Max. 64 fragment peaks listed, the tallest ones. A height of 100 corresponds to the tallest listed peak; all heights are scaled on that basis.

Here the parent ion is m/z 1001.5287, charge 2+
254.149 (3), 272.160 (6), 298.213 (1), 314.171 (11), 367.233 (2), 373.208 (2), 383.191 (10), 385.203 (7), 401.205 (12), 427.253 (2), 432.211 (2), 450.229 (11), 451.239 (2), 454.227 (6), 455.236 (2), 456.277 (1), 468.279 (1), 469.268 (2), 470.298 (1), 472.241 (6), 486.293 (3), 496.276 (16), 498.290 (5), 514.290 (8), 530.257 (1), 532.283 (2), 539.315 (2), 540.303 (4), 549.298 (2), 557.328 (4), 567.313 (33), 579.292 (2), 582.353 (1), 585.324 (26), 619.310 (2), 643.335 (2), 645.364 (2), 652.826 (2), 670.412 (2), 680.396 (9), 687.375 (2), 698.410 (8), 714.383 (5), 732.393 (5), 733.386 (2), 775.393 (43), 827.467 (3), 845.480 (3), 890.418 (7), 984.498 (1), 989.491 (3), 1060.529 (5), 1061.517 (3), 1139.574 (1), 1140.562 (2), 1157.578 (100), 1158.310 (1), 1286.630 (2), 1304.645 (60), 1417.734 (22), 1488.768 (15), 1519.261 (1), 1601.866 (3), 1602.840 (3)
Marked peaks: b3-H2O = 254.149; b3 = 272.160; int(LAI) = 298.213; int(IAE) = 314.171; a4 = 373.208; b4-H2O = 383.191; b4 = 401.205; int(IAEL) = 427.253; y4 = 450.229; a5 = 486.293; b5-H2O = 496.276; b5 = 514.290; a6 = 557.328; b6-H2O = 567.313; y11++ = 579.292; b6 = 585.324; y12++ = 652.826; a7 = 670.412; b7-H2O = 680.396; b7 = 698.410; y7 = 775.393; b8-H2O = 827.467; b8 = 845.480; y8 = 890.418; y9 = 989.491; y10 = 1060.529; y11-H2O = 1139.574; y11-NH3 = 1140.562; y11 = 1157.578; y12-H2O = 1286.630; y12 = 1304.645; y13 = 1417.734; y14 = 1488.768; y15 = 1601.866
Best match: SIAELAIFPAVDPLDSTSR, 0.99
Calculated monoisotopic mass: 2001.0419 Da
Precursor mass error: +0.5 ppm
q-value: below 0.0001
Protein's organism: Myxococcus xanthus
Observed mass: 2001.043 Da
Order not shown by the fragments: S1-A3, P13-D15, S16-R19

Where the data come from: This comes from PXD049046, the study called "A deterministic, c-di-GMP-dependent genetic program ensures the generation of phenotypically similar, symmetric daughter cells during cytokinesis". Taxonomy: Myxococcus xanthus. Sample conditions: material: cells; treatment: biotin 100 µM and cephalexin 35 µg/ml; time: 4 h; medium: 1% CTT liquid medium; extract: streptavidin enrichment of biotinylated proteins, on-bead tryptic digest. The proteins were cleaved with trypsin. Setup: Orbitrap Exploris 480, HCD.